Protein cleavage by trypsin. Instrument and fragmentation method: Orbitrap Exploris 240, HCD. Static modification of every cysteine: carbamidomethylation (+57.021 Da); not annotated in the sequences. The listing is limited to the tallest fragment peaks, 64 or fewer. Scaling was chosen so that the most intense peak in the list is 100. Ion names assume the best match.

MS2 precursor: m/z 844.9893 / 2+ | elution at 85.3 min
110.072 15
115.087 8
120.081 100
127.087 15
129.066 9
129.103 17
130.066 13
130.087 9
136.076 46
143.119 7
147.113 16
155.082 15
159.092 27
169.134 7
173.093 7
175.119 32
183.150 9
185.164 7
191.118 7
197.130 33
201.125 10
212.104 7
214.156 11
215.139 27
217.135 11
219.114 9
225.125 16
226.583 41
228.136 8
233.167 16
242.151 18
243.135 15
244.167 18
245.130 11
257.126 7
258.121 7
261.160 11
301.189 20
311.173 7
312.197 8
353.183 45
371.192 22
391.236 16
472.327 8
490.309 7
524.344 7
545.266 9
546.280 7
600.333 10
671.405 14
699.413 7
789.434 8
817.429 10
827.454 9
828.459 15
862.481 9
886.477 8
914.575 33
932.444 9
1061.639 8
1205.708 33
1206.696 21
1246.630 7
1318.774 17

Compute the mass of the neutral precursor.
M = (m/z − 1.00728) × 2 = 1687.964 Da.

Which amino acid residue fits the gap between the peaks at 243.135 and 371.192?
The interval measures 128.057 and matches glutamine (Q), residue mass 128.059.

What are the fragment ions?
147.11 is y1 +K | 244.17 is y2 +P | 391.24 is y3 +F | 490.31 is y4 +V | 914.58 is y8 | 1061.64 is y9 +F | 1205.71 is y11 +GS | 1318.77 is y12 +L | 243.14 is b2 +EL | 371.19 is b3 +Q | 129.10 is y1-H2O | 130.09 is y1-NH3 | 225.13 is b2-H2O | 353.18 is b3-H2O | 215.14 is a2 | 524.34 is int. PTILV | 120.08 is imm(F)

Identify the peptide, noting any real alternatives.
ELQLGSFPTILVFPK [high, 99%]